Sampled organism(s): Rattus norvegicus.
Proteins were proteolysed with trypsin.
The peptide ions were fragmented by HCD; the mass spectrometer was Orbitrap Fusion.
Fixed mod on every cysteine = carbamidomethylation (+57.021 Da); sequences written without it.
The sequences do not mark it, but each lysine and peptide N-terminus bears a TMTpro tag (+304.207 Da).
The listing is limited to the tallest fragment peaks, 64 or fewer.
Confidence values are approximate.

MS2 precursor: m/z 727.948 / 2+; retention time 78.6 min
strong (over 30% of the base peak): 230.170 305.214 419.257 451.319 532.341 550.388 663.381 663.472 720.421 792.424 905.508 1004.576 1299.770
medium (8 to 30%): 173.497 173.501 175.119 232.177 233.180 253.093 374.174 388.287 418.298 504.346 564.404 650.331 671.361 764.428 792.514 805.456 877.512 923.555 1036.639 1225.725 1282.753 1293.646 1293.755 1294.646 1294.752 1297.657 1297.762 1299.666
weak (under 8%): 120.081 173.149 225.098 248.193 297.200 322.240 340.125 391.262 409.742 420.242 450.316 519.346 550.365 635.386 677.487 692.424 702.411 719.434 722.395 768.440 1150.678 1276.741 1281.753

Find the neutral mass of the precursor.
That works out to 1453.881 Da: (m/z − 1.00728) × 2.

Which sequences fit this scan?
NLMEIVK (confident, 98%)

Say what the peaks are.
451.319 (y1); 550.388 (y2); 663.472 (y3); 792.514 (y4); 923.555 (y5); 1036.639 (y6); 419.257 (b1); 532.341 (b2); 663.381 (b3); 792.424 (b4); 905.508 (b5); 1004.576 (b6); 391.262 (a1); 504.346 (a2); 635.386 (a3); 764.428 (a4); 877.512 (a5); 719.434 (precursor-NH3++); 374.174 (int. LME); 305.214 (intact tag)

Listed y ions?
y1, y2, y3, y4, y5 and y6.

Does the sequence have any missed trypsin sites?
Missed cleavages: none.

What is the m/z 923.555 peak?
Peak m/z 923.555 -> y5: the last 5 residues (MEIVK), charge 1+.

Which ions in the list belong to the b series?
b1, b2, b3, b4, b5 and b6.